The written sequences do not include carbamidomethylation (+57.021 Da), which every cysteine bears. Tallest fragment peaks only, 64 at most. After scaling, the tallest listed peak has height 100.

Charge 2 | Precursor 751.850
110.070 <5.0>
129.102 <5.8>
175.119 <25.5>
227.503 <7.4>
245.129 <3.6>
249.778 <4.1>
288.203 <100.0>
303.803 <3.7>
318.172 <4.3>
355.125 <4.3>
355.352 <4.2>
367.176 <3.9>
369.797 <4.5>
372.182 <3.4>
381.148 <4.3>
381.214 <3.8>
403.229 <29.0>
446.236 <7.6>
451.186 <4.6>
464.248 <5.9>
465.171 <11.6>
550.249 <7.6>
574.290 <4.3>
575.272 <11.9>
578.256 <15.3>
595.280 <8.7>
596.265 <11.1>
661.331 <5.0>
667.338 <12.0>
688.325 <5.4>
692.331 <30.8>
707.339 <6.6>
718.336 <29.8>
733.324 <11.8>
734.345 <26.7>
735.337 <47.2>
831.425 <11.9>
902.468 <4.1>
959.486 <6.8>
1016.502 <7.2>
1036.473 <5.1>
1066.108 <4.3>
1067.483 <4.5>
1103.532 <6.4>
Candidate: GGGGGGGSGGALGSGAAGGGGK - 90%
PTMs: none
Theoretical neutral mass: 1501.6869 Da
Intensity explained: 18%
Backbone bonds with an ion: 10 of 21
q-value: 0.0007
Protein: Collagen alpha-1(XVII) chain (COL17A1, A6QPB3)
Residues: 432-453
Organism: Bos taurus
Order not fixed by the main ion series: G15-A16, A17-G18, G19-K22
Interpreted peaks:
110.070 <5.0> ?
129.102 <5.8> y1-H2O+
175.119 <25.5> ?
227.503 <7.4> ?
245.129 <3.6> ?
249.778 <4.1> ?
288.203 <100.0> ?
303.803 <3.7> ?
318.172 <4.3> y4+
355.125 <4.3> ?
355.352 <4.2> ?
367.176 <3.9> ?
369.797 <4.5> ?
372.182 <3.4> ?
381.148 <4.3> ?
381.214 <3.8> ?
403.229 <29.0> ?
446.236 <7.6> y6+
451.186 <4.6> ?
464.248 <5.9> ?
465.171 <11.6> ?
550.249 <7.6> ?
574.290 <4.3> y8+
575.272 <11.9> ?
578.256 <15.3> ?
595.280 <8.7> ?
596.265 <11.1> ?
661.331 <5.0> y9+
667.338 <12.0> ?
688.325 <5.4> ?
692.331 <30.8> ?
707.339 <6.6> ?
718.336 <29.8> y10+
733.324 <11.8> ?
734.345 <26.7> ?
735.337 <47.2> ?
831.425 <11.9> y11+
902.468 <4.1> y12+
959.486 <6.8> y13+
1016.502 <7.2> y14+
1036.473 <5.1> ?
1066.108 <4.3> ?
1067.483 <4.5> ?
1103.532 <6.4> y15+

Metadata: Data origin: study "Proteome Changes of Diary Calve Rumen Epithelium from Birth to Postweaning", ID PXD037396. The material is from Bos taurus. Sample conditions: strain: Holstein; material: rumen epithelium. The sample was digested using trypsin. The measurements used Q Exactive HF as the mass spectrometer and HCD for fragmentation.